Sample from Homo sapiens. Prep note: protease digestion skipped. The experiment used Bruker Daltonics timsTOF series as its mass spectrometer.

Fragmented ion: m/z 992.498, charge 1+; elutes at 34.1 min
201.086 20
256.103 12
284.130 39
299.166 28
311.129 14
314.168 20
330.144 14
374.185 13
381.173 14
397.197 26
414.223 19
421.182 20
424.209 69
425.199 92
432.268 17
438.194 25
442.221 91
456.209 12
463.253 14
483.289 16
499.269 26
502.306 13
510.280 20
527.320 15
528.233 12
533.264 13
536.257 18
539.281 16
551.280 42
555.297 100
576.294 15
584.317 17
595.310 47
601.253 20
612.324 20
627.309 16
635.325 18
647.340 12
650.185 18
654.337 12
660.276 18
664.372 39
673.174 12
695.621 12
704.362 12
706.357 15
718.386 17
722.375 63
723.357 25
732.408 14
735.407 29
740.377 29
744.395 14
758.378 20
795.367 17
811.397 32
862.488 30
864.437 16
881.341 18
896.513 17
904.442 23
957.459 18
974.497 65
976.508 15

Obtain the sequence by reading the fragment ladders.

The 1+ precursor ion, m/z 992.498, has neutral mass 991.491 Da.

y ions: C-terminus first, starting mass water plus a proton (19.018):
y? 381.173: +362.155 = a gap, left open
y? 438.194: +57.021 = G
y? 551.280: +113.086 = L/I
y? 664.372: +113.092 = L/I
y? 735.407: +71.035 = A
y? 864.437: +129.030 = E
Subtract the last y ion from the whole peptide (MH+): 128.06 = Q

b series, N-terminal end first, starting from the mass of a proton (1.007):
b? 442.221: +441.214 = a gap, left open
b? 555.297: +113.076 = L/I
b? 612.324: +57.027 = G
b? 740.377: +128.053 = Q
Delta mass, final b ion to full peptide (MH+ minus water): 234.11 = possibly A + Y, or F + S, or H + P

Putting the steps together: QEALLGQ<234.11>. This is not a full sequence. L stands for leucine or isoleucine, which have the same mass.

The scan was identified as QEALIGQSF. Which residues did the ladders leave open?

234.11 = SF (calculated 234.100)
Its calculated mass is 991.497 Da, and the precursor gives 991.491.

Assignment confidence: 0.99
Fragment assignments: int EA 201.086 | int IGQ 299.166 | int EAL 314.168 | y3 381.173 | y4-NH3 421.182 | b4-H2O 424.209 | b4-NH3 425.199 | y4 438.194 | b4 442.221 | a5 527.320 | y5-H2O 533.264 | y5 551.280 | b5 555.297 | b6-NH3 595.310 | b6 612.324 | y6-NH3 647.340 | y6 664.372 | y7-NH3 718.386 | b7-H2O 722.375 | b7-NH3 723.357 | y7 735.407 | b7 740.377 | y8 864.437 | parent-H2O 974.497